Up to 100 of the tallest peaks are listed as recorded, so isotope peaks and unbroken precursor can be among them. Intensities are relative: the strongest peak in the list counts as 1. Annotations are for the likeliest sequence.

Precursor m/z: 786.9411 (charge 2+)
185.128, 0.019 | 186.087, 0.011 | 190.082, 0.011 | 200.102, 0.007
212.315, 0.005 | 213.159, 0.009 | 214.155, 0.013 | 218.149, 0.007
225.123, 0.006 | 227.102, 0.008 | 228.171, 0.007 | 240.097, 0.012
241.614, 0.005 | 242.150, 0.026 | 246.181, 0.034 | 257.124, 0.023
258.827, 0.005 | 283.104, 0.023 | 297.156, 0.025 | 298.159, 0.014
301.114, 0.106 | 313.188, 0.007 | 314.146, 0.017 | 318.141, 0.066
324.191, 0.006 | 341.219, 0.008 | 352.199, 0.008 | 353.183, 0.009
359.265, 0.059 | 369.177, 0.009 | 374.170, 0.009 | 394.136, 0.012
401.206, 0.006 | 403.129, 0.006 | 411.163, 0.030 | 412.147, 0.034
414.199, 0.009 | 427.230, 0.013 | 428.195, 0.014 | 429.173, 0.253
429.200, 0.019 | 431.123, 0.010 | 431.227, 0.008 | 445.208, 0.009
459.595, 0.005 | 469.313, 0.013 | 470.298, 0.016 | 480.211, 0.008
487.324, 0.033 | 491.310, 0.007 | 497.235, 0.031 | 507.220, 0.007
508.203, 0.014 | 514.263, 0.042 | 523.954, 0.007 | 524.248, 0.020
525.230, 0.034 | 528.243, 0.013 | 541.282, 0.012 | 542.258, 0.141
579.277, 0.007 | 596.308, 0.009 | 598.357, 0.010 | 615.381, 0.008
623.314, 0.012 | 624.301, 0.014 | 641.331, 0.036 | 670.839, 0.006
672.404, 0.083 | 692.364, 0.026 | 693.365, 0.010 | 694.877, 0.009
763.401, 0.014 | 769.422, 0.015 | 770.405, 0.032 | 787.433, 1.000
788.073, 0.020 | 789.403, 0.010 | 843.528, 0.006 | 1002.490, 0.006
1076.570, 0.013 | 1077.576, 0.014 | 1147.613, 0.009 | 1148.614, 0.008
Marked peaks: {"218.149": "y2+", "692.364": "y6+", "763.401": "y7+", "1076.570": "y10+", "1147.613": "y11+", "694.877": "y13++", "185.128": "b2+", "693.365": "y6+ isotope", "1077.576": "y10+ isotope", "1148.614": "y11+ isotope"}
Suggested sequence: ALLQAGQKAPEFTAK
Estimated confidence: 0.90
Modified residues: none | Elemental formula: C71H117N19O21 | Precursor mass error: +0.3 ppm | Explained intensity: 5% | Bond coverage: 6 of 14 | Protein's organism: Chlorobaculum tepidum | Stretches of unproven order: A1-L2, L3-Q4, G6-K8, P10-T13, A14-K15

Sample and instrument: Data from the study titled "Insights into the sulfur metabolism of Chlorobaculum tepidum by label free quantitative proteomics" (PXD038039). Sample origin: Chlorobaculum tepidum TLS. Experimental condition: material: whole cell lysate; time: 40 hours post incubation. The digestion used trypsin. Fragmentation = HCD.